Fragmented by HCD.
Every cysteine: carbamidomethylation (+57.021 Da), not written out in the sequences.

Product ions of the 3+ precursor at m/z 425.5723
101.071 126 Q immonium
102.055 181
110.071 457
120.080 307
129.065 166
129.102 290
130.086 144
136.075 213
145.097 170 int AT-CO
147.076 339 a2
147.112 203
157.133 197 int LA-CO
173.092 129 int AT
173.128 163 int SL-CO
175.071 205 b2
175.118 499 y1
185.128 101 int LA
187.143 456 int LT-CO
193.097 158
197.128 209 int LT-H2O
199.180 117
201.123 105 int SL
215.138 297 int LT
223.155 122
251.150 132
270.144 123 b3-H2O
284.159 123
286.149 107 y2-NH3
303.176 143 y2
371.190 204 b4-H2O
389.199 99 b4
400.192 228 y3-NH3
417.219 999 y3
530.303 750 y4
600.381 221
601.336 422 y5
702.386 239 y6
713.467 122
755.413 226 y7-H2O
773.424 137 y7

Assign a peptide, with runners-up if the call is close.
SSLTLATAINQR
Confidence in the match: 0.99

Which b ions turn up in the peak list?
b2 and b4.

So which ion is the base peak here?
The peak at m/z 417.219 belongs to y3, i.e. the last 3 residues (NQR), charge 1+.